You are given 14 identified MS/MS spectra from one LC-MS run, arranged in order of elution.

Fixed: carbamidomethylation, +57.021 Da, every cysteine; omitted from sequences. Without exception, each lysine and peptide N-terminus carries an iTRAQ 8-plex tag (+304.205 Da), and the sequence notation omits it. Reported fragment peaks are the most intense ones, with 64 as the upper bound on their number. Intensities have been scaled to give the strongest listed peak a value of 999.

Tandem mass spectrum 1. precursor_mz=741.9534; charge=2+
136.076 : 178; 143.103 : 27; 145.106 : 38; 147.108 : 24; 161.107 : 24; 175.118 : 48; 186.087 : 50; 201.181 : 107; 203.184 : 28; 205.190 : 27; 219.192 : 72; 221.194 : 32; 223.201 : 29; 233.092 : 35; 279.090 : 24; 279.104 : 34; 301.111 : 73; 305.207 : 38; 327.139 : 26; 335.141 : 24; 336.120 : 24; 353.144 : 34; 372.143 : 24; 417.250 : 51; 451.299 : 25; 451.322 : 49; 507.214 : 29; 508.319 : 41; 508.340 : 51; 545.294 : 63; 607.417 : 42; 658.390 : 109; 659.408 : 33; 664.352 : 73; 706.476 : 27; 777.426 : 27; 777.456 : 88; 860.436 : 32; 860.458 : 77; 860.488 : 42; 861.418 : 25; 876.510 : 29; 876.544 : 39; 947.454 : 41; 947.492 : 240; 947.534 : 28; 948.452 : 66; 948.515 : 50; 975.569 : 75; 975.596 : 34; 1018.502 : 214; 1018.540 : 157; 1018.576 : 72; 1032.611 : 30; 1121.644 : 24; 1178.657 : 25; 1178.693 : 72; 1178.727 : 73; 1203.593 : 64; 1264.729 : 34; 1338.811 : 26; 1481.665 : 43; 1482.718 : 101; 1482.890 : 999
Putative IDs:
* GGSSALVVGK (0.90)
Marked peaks: b8 = 975.569 | b5 = 664.352 | y2 = 508.340 | y1 = 451.322 | y3 = 607.417 | b9 = 1032.611 | b7 = 876.510 | y4 = 706.476 | b6 = 777.426

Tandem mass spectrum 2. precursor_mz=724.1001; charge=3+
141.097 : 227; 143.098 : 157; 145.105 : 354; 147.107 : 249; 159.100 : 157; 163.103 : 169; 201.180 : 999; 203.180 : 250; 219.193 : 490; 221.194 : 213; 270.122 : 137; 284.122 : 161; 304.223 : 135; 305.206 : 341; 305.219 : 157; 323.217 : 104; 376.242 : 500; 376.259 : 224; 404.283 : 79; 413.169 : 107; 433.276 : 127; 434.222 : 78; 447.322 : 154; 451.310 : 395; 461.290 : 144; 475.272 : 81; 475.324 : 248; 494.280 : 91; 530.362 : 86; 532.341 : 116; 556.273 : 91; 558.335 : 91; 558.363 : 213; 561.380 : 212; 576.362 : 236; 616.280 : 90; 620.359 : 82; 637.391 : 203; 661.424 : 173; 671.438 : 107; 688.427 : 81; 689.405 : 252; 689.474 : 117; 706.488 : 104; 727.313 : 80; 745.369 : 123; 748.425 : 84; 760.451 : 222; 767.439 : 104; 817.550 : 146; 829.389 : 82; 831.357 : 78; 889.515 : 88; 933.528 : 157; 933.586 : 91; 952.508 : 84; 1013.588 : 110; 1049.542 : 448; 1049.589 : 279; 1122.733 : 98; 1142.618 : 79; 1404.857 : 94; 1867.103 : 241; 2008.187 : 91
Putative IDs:
* AVTLKPGEEWK (0.99)
Marked peaks: b1 = 376.242 | y6 = 1049.542 | y1 = 451.310 | b2 = 475.324 | b3 = 576.362 | b3-H2O = 558.363 | b5++ = 561.380 | y2 = 637.391 | internal PGE = 284.122 | a2 = 447.322 | b4-H2O = 671.438 | b9++ = 767.439 | b8 = 1404.857 | y10-NH3++ = 889.515 | y3-H2O = 748.425 | y5 = 952.508 | y2-NH3 = 620.359

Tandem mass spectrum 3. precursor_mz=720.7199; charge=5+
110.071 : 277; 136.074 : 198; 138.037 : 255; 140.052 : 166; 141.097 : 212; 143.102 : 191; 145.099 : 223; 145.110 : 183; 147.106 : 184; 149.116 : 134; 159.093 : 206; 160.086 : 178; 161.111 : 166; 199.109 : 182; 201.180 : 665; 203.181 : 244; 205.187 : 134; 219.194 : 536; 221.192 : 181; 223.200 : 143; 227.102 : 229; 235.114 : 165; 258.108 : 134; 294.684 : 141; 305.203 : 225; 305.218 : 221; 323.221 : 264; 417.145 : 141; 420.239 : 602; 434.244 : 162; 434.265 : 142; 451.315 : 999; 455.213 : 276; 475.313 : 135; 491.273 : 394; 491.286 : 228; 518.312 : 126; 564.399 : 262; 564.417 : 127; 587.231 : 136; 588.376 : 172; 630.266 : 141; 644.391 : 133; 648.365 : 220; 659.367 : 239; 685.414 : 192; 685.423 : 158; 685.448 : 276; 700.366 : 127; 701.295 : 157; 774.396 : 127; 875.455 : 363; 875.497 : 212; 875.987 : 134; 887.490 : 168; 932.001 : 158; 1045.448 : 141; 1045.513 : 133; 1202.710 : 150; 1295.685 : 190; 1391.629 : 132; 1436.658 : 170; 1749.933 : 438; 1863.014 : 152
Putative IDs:
* DAPADDSSAAADPESSADWDDFGDSDPHK (0.90)
Marked peaks: y1 = 451.315 | b1 = 420.239 | b2 = 491.273 | immonium H = 110.071 | b4 = 659.367 | immonium W = 159.093 | y2 = 588.376 | y10 = 1436.658 | y5 = 887.490 | y3 = 685.423 | internal PESSAD = 587.231 | internal AAD = 258.108 | b12 = 1391.629 | b5 = 774.396

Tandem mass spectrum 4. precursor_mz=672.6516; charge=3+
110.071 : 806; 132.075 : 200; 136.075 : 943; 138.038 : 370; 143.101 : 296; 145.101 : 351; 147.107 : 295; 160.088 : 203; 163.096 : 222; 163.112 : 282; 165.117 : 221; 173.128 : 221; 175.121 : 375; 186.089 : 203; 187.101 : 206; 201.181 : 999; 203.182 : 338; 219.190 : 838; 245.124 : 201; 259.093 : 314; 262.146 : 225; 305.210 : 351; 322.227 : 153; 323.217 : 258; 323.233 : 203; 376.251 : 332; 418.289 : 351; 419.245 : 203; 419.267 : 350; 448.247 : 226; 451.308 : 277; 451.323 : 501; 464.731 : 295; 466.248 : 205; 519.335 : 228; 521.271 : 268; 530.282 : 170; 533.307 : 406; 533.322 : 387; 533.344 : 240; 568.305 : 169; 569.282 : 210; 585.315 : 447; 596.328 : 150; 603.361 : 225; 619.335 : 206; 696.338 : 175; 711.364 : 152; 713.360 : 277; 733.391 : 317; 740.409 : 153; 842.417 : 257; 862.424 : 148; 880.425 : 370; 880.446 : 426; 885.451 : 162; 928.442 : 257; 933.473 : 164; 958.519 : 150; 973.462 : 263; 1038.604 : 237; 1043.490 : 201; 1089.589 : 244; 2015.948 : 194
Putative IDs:
* IDMSEYMEQHSVSR (0.99)
Marked peaks: immonium Y = 136.075 | immonium H = 110.071 | y5 = 585.315 | b5 = 880.446 | b2 = 533.322 | y1 = 175.121 | b1 = 418.289 | b4-H2O = 733.391 | y6 = 713.360 | y8 = 973.462 | y7 = 842.417 | y4 = 448.247 | y2-NH3 = 245.124 | b6 = 1043.490 | p = 2015.948 | y6-NH3 = 696.338 | b5-H2O = 862.424

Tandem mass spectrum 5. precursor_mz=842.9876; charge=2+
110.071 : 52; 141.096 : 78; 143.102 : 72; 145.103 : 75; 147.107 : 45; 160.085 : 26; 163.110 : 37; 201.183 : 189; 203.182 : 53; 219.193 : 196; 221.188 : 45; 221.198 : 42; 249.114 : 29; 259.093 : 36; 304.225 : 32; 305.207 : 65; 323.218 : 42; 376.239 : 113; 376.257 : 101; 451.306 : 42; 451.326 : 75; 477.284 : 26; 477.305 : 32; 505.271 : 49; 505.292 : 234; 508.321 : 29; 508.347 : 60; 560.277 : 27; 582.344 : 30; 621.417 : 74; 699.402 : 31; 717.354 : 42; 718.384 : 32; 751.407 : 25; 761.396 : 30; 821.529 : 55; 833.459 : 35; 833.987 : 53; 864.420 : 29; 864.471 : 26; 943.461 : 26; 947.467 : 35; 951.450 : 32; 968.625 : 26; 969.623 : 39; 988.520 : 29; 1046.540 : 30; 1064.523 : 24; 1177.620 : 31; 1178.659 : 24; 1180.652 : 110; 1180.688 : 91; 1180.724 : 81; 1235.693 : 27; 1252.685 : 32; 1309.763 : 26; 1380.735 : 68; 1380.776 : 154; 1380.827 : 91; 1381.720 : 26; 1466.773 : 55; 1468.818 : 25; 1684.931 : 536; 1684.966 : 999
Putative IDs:
* AEPDFSILGK (0.99)
Marked peaks: p = 1684.966 | b2 = 505.292 | b1 = 376.257 | y8 = 1180.688 | y1 = 451.326 | y3 = 621.417 | y2 = 508.347 | y5 = 821.529 | p-H2O++ = 833.987 | a2 = 477.305 | b8 = 1177.620 | b7-H2O = 1046.540 | y8-NH3++ = 582.344 | y6 = 968.625

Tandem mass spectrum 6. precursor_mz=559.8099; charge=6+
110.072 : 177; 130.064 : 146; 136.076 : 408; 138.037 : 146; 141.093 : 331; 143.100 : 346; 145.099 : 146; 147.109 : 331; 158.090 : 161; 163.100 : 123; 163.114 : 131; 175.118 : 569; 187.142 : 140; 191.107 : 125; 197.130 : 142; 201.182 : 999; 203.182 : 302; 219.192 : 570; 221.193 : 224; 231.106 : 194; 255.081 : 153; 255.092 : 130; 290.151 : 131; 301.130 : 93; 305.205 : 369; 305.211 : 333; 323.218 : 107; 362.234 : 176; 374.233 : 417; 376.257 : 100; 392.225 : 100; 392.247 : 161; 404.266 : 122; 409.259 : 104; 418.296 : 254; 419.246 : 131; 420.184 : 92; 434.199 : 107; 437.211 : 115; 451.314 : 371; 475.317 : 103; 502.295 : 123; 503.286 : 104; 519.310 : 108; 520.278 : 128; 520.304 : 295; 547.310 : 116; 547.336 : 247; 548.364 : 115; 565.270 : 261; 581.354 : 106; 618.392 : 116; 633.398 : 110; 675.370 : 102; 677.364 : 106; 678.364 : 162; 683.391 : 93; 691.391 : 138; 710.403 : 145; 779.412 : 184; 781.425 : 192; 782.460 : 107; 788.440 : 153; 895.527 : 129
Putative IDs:
* SQLEKDEKEESLVFTLQFDR (0.99)
Marked peaks: y1 = 175.118 | b2 = 520.304 | y4 = 565.270 | y6 = 779.412 | y5 = 678.364 | b1 = 392.247 | y1-NH3 = 158.090 | b10+++ = 710.403 | y2 = 290.151 | b2-H2O = 502.295 | y3 = 437.211 | b3 = 633.398 | b2-NH3 = 503.286 | y3-NH3 = 420.184

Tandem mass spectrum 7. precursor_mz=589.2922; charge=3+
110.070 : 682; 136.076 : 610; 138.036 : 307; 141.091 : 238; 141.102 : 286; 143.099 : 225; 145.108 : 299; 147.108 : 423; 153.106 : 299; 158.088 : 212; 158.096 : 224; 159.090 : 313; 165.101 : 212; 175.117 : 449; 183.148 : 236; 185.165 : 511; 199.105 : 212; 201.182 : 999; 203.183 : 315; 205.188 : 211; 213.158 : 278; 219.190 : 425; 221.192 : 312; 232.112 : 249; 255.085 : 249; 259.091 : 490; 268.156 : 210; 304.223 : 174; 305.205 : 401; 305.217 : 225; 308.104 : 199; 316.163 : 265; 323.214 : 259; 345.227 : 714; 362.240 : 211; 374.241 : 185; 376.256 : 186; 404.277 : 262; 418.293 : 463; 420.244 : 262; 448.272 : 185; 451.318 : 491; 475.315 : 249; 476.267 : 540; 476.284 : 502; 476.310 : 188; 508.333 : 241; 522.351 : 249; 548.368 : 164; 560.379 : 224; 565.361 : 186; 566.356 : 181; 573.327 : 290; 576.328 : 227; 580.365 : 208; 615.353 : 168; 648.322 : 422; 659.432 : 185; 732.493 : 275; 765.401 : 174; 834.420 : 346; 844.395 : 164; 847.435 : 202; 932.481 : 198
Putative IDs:
* GNLEEAAEYFYR (0.90)
Marked peaks: immonium Y = 136.076 | b2 = 476.284 | y1 = 175.117 | y4 = 648.322 | tag ion = 305.217 | y1-NH3 = 158.096 | b1 = 362.240

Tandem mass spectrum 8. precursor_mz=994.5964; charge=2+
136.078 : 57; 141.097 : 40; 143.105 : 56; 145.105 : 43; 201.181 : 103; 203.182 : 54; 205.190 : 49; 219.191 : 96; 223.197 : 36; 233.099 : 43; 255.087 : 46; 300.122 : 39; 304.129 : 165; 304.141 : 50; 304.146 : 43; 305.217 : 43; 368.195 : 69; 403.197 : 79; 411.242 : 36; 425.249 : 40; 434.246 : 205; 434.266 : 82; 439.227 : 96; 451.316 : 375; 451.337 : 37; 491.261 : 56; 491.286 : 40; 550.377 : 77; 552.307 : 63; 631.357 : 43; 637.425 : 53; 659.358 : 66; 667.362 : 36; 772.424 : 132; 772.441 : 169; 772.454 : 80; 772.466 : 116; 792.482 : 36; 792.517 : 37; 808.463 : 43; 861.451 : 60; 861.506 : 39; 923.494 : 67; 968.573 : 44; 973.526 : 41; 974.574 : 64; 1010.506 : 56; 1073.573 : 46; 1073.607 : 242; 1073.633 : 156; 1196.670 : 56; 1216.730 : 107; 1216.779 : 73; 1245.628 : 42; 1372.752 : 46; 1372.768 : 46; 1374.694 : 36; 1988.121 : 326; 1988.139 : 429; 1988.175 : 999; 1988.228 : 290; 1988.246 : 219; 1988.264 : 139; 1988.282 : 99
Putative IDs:
* EGPALPVLDELVK (0.90)
Marked peaks: p = 1988.175 | y1 = 451.316 | y8 = 1216.730 | b5 = 772.454 | y2 = 550.377 | b4 = 659.358 | b9 = 1196.670 | b7 = 968.573 | b2 = 491.286 | y4 = 792.517

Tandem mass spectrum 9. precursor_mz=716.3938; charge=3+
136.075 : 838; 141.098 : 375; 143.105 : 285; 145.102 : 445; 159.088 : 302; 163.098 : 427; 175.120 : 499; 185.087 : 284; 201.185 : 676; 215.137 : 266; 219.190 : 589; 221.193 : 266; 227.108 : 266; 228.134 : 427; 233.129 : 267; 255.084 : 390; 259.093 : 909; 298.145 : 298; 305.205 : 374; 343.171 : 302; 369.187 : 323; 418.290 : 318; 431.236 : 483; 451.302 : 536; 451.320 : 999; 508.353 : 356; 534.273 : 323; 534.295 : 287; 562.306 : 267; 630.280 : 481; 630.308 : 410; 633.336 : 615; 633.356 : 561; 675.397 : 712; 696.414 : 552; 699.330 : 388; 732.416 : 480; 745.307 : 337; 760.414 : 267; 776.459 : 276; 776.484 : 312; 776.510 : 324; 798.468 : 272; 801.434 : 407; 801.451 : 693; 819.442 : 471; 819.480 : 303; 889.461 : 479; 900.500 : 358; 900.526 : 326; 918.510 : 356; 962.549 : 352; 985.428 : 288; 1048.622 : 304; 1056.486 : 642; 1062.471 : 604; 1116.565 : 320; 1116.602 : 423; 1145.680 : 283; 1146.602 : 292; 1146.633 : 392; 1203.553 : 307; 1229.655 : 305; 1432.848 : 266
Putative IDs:
* GDGVVSVINIESEIAANR (0.90)
Marked peaks: b4 = 633.356 | y1 = 175.120 | y4 = 431.236 | b5 = 732.416 | b6 = 819.442 | b6-H2O = 801.434 | b7-H2O = 900.500 | b7 = 918.510 | b3 = 534.273 | y10 = 1116.565 | y11 = 1229.655 | y3-NH3 = 343.171

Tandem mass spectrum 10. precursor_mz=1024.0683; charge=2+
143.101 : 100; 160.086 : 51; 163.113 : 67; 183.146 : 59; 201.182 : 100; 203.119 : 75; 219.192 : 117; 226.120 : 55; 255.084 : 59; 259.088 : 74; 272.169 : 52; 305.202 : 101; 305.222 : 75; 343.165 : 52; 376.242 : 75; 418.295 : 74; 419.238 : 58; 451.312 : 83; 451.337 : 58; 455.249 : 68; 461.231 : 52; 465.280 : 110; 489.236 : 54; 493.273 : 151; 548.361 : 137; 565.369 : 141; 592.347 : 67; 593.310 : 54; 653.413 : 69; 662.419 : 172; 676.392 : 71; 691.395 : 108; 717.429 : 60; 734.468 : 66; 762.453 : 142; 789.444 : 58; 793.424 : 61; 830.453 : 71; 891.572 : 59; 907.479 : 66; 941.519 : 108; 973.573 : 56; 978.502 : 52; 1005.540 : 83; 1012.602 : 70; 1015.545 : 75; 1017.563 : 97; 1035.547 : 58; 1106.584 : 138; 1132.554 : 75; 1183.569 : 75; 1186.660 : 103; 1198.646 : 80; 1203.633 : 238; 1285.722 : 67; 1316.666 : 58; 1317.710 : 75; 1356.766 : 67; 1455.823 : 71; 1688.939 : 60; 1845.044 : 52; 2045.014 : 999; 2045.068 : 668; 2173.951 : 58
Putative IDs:
* GMVVASWAPQVEILSR (0.90)
Marked peaks: b9 = 1203.633 | b2 = 493.273 | b5 = 762.453 | b8 = 1106.584 | a2 = 465.280 | y8 = 941.519 | b4 = 691.395 | b7-H2O = 1017.563 | y10 = 1198.646 | p-NH3++ = 1015.545 | y13 = 1455.823 | b3 = 592.347 | b7 = 1035.547

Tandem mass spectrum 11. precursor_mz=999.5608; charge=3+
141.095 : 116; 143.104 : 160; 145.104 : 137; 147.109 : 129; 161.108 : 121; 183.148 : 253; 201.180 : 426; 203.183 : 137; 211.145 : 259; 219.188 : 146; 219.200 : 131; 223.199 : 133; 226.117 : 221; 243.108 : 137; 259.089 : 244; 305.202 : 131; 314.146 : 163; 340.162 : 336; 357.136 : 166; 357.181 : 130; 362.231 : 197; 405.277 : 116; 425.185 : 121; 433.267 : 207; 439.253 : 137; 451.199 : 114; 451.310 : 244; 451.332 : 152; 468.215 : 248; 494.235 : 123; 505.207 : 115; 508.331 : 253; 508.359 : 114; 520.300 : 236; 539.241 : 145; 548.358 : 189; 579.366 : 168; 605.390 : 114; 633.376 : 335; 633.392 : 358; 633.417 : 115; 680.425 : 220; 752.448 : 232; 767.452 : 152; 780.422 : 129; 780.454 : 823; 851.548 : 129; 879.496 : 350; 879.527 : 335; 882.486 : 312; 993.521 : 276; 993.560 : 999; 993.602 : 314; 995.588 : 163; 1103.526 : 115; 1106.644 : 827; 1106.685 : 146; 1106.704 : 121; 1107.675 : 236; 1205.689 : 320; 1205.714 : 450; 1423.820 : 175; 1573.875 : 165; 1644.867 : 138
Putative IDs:
* GASLFVNLPQNQAFPLIDSTAGK (0.99)
Marked peaks: b7 = 993.560 | b8 = 1106.644 | b5 = 780.454 | y9 = 1205.714 | b4 = 633.392 | internal PQN = 340.162 | b6 = 879.527 | y6 = 882.486 | y2 = 508.331 | internal PQNQ = 468.215 | y1 = 451.310 | b3 = 520.300 | internal PQ = 226.117 | y4 = 680.425 | b2 = 433.267 | b1 = 362.231 | y11 = 1423.820 | y3 = 579.366 | b12 = 1573.875 | internal NQA = 314.146 | y5 = 767.452 | b13 = 1644.867 | internal PLID = 439.253 | internal QN = 243.108 | a2 = 405.277 | a4 = 605.390

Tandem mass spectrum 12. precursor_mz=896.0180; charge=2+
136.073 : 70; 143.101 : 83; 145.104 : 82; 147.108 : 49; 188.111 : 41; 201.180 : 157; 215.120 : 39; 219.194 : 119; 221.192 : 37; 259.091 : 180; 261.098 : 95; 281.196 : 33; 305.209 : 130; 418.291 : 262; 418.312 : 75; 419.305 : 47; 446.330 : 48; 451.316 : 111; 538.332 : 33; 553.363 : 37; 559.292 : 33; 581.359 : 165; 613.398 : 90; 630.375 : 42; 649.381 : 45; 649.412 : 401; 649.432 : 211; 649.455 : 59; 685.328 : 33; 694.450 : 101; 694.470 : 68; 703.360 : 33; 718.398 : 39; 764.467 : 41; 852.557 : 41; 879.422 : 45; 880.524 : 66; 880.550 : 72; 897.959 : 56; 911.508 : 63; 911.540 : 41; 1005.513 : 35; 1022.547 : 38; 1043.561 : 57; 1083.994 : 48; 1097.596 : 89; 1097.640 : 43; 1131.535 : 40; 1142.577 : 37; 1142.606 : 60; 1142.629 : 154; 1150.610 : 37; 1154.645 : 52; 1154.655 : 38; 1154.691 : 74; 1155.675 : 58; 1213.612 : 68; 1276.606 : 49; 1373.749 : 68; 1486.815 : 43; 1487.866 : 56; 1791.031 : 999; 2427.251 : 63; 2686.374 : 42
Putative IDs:
* IYLWFDPTK (0.99)
Marked peaks: p = 1791.031 | y3 = 649.412 | b1 = 418.291 | b2 = 581.359 | b6 = 1142.629 | y1 = 451.316 | b3 = 694.450 | y6 = 1097.596 | immonium Y = 136.073 | y8 = 1373.749 | b4 = 880.524 | y5 = 911.508 | a2 = 553.363

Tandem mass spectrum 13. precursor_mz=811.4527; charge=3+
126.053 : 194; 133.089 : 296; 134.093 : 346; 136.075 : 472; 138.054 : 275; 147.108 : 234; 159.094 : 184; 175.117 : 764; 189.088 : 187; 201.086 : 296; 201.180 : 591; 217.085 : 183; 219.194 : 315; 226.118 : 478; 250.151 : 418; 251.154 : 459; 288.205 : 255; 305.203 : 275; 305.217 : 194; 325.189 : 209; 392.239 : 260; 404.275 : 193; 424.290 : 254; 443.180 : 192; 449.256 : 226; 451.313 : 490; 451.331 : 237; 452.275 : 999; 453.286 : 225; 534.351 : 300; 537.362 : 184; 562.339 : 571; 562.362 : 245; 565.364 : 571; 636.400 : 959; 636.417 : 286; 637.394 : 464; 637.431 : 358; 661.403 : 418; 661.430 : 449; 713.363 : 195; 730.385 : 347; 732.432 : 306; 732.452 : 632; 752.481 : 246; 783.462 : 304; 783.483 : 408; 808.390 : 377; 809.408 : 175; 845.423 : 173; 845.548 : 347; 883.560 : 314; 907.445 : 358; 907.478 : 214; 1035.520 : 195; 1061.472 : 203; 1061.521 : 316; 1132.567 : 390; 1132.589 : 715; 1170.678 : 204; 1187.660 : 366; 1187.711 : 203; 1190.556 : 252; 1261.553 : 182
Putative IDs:
* SGLVALNLDLPQVASFVNDR (0.99)
Marked peaks: y1 = 175.117 | b5 = 732.452 | b3 = 562.339 | b4 = 661.430 | y10 = 1132.567 | y7 = 808.390 | b6 = 845.548 | a3 = 534.351 | b1 = 392.239 | b2 = 449.256 | y8 = 907.478 | b9-NH3 = 1170.678 | b9 = 1187.711 | y9 = 1035.520

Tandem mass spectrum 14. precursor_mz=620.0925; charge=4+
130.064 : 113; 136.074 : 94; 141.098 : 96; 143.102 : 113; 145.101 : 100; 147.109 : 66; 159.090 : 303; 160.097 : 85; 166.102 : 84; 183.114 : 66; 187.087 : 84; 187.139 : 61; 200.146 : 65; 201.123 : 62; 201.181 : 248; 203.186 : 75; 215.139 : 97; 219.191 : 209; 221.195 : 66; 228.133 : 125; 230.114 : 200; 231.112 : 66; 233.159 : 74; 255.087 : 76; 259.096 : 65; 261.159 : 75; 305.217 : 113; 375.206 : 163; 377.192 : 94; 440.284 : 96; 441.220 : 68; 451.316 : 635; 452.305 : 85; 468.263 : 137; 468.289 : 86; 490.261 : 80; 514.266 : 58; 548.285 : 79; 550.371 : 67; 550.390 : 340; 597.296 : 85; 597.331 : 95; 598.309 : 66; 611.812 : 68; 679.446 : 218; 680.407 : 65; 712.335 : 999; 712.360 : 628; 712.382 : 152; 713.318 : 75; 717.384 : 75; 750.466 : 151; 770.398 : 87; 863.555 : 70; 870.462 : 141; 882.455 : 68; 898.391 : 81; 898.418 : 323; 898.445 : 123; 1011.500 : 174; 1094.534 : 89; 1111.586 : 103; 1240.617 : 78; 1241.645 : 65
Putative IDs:
* YEDWITQFLNLAEVK (0.99)
Marked peaks: b3 = 712.335 | y1 = 451.316 | y2 = 550.390 | b4 = 898.418 | immonium W = 159.090 | b5 = 1011.500 | y4 = 750.466 | a1 = 440.284 | immonium Y = 136.074 | b6-H2O = 1094.534 | internal ITQF = 490.261 | b7 = 1240.617 | y5 = 863.555

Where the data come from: The biological material was derived from Arachis hypogaea. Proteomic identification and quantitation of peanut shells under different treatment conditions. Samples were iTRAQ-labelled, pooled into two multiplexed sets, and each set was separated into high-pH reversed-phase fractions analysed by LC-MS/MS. Recorded for this sample: run type: fraction series; material: shell; extract: high-pH reversed-phase peptide fraction; itraq channels: mixed treatment conditions. Protein digestion was performed with trypsin. Acquisition instrument: TripleTOF 5600.